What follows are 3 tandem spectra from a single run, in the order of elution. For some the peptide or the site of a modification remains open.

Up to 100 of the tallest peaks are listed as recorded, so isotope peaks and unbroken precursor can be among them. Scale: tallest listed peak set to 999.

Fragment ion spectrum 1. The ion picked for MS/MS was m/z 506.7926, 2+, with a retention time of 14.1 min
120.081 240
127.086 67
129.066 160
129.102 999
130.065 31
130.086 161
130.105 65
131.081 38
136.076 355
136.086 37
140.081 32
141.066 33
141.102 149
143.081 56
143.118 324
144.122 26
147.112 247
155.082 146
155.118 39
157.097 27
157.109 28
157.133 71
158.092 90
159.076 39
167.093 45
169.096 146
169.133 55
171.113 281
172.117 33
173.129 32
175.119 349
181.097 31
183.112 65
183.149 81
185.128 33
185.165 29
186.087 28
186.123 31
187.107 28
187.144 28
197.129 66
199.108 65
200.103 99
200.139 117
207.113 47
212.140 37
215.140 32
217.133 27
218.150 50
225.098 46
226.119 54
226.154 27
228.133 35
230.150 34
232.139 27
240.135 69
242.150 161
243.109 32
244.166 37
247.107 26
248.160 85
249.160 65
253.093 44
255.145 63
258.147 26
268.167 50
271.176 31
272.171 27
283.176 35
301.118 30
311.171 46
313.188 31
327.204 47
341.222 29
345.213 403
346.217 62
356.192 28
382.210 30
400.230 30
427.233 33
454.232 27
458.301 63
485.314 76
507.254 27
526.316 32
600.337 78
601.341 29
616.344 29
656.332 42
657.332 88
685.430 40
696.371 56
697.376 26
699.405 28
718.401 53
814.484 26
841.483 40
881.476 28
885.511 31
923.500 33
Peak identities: 129.066 = b2+; 129.102 = y1-H2O+; 130.086 = y1-NH3+; 130.105 = y1-H2O+ iso1; 147.112 = y1+; 200.103 = b3+; 230.150 = y2-H2O+; 248.160 = y2+; 327.204 = y3-H2O+; 345.213 = y3+; 346.217 = y3+ iso1; 458.301 = y4+; 685.430 = y6+
Top candidate: AGAQNIIPTK - probable
Mods: none
Explained intensity: 31%
Observed mass: 1011.571 Da
Residues the ladder does not order: A1-G2, N5-I6

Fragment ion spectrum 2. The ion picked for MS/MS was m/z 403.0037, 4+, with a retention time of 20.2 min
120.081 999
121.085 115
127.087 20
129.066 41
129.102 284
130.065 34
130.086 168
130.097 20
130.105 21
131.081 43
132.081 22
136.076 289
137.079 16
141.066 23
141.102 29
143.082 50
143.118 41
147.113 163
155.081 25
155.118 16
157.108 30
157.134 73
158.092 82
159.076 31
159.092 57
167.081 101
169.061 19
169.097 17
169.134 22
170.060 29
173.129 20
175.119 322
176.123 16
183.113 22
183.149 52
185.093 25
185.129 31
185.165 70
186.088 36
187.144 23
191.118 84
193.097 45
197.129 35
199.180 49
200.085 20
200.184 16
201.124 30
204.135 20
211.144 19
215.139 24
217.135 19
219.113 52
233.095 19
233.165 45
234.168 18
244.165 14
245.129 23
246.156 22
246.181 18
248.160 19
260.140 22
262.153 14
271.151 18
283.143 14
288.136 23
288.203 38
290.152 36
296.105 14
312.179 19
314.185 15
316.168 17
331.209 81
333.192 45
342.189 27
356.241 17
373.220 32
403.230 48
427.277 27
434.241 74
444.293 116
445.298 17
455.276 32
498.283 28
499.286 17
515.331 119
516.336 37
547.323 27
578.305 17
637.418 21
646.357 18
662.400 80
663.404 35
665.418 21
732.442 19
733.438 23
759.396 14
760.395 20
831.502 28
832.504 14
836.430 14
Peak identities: 129.066 = b2+; 129.102 = y1-H2O+; 130.086 = y1-NH3+; 147.113 = y1+; 158.092 = a3+; 186.088 = b3+; 248.160 = y2+; 342.189 = b4+; 427.277 = a5+; 455.276 = b5+; 637.418 = a7+; 665.418 = b7+; 732.442 = y7+; 831.502 = y8+; 832.504 = y8+ iso1
Top candidate: AGGRIPLIVGRGLTTK - likely
Observed mass: 1607.986 Da

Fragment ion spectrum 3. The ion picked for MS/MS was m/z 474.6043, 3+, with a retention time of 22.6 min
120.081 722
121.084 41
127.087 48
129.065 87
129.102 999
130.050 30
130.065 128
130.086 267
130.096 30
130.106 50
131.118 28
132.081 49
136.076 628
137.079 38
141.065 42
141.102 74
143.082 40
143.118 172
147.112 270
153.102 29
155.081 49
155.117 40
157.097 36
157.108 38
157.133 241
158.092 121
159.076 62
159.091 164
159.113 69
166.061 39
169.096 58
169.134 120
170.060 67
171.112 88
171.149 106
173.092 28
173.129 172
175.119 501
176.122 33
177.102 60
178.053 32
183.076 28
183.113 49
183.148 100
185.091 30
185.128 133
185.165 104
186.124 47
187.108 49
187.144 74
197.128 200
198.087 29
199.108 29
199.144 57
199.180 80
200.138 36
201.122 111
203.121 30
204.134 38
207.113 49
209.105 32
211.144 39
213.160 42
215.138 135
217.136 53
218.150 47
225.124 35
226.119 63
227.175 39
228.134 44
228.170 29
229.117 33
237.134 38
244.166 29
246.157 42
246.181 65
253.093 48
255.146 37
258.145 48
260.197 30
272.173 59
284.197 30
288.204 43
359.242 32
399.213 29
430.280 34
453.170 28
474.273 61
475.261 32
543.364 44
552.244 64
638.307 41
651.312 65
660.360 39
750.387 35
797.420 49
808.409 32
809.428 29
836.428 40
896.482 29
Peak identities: 129.102 = y1-H2O+; 130.086 = y1-NH3+; 147.112 = y1+; 173.129 = y3++; 215.138 = a2+; 225.124 = b2-H2O+; 228.170 = y2-H2O+; 246.181 = y2+; 399.213 = y7++; 660.360 = y6+; 797.420 = y7+; 896.482 = y8+
Top candidate: ELAIVVHDEAVVK - likely
Observed mass: 1420.791 Da

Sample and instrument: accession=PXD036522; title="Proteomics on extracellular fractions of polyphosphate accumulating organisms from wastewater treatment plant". Freeze-dried biomass EPS extracted in 0.1 M NaOH at 80 °C, dialysed; bead beating in B-PER/TEAB, acetone precipitation, DTT/IAA, trypsin, Oasis HLB cleanup; label-free DDA shotgun proteomics on EASY nLC 1200 with Q Exactive Plus. Experimental condition: organism: polyphosphate accumulating organism enrichment (Ca. Accumulibacter, Dechloromonas); material: extracellular polymeric substances of enrichment biomass; treatment: 13C-acetate labelling; medium: mineral medium with acetate and yeast extract; setting: anaerobic-aerobic sequencing batch reactor, end of aerobic phase; extract: alkaline EPS extraction (0.1 M NaOH, 80 °C). Protease used: trypsin. The fragments were produced by HCD.